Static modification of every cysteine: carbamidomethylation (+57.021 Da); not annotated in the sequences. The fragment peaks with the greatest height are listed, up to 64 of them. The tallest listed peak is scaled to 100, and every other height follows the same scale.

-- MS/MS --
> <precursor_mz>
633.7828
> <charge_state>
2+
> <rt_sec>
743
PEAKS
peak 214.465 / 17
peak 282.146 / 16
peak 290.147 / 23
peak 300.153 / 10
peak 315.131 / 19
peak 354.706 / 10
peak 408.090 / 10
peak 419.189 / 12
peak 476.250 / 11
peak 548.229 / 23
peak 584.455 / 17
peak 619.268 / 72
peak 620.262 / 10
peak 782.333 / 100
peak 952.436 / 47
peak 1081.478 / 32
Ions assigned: {"y2 +DR": 290.15, "y3 +E": 419.19, "y4 +E": 548.23, "y5 +A": 619.27, "y6 +Y": 782.33, "y7 +K[+42.0106]": 952.44, "y8 +E": 1081.48, "b3 +NAE": 315.13, "internal EK[+42.0106]-H2O": 282.15, "internal EK[+42.0106]": 300.15}
Matches:
1. NAEK[+42.0106]YAEEDR: 99%
Modified residues: acetylation on K4; Chemical formula: C52H79N15O22; Error: -1.1 ppm; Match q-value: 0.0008

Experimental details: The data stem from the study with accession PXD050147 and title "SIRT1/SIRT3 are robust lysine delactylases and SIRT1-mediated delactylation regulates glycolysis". Organism(s): Homo sapiens. The study asks whether the sirtuins SIRT1 and SIRT3 remove lysine lactylation (Kla) and which proteins they target. Proteins from wild-type, SIRT1 knockout and SIRT3 knockout HepG2 cells were digested, and lactylated or acetylated peptides were enriched with pan-specific antibodies and quantified. HepG2 cell lysates were digested in solution with trypsin. Peptides were enriched with pan anti-Kla or pan anti-Kac antibody beads in NETN buffer, eluted with 0.1% TFA, and analysed label-free on a Q Exactive HF. Conditions of this sample: strain: HepG2; material: cells; health: hepatoblastoma; genotype: wild type; extract: lysine acetylation peptide enrichment (pan anti-Kac). Proteins were digested with trypsin. How were the spectra acquired? On Q Exactive HF, using HCD.